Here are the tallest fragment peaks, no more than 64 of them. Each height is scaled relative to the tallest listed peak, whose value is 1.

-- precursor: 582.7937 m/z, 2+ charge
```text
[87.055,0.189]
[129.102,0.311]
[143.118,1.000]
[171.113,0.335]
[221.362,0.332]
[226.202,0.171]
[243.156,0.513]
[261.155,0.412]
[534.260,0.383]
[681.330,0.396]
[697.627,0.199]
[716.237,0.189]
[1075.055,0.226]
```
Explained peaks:
| m/z | ion |
|---|---|
| 261.155 | y2 |
| 534.260 | y4 |
| 681.330 | y5 |
| 171.113 | b2 |
| 129.102 | y1-H2O |
| 143.118 | a2 |
| 87.055 | immonium N |
Plausible peptides:
* AVNQAFSWNK, 90%
PTMs: none; Chemical formula: C53H77N15O15; Share of listed intensity explained: 65%; Cleavages seen: 4 of 9; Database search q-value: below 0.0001; Source protein: Diaminopimelate decarboxylase (lysA, A0A0H2ZPJ5); Residues: 36-45; Taxon: Streptococcus pneumoniae

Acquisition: The study's record names Streptococcus pneumoniae TIGR4 and Streptococcus pneumoniae D39. Enzyme used for proteolysis: trypsin. The peptides were measured on Q Exactive HF.